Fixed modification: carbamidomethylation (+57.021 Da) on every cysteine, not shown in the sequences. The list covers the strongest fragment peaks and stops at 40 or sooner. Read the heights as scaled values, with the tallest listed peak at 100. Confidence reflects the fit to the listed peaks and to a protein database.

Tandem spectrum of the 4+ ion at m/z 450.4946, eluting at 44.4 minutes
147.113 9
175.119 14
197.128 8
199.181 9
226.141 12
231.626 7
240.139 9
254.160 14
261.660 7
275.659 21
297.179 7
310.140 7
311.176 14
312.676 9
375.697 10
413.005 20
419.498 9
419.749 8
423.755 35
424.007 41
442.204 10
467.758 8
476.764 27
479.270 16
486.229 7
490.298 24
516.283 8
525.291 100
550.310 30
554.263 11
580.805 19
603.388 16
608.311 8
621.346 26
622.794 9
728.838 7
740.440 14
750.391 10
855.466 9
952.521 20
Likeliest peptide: PRPQAAEPPDHLTITR
Confidence: confident
Modified residues: none; Molecular formula: C78H127N25O24; Calculated monoisotopic mass: 1797.9486 Da; Mass error: +0.4 ppm; Backbone bonds with an ion: 11 of 15
Annotation: 175.119: y1, 231.626: b4-NH3++, 240.139: b4++, 254.160: b2, 275.659: b5++, 310.140: int. PPD, 311.176: b6++, 375.697: b7++, 467.758: y8-H2O++, 476.764: y8++, 479.270: b4, 490.298: y4, 516.283: y9-H2O++, 525.291: y9++, 550.310: b5, 580.805: y10-H2O++, 603.388: y5, 621.346: b6, 740.440: y6, 750.391: b7, 855.466: y7, 952.521: y8

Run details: Sample from Homo sapiens. Fragmentation was carried out by HCD.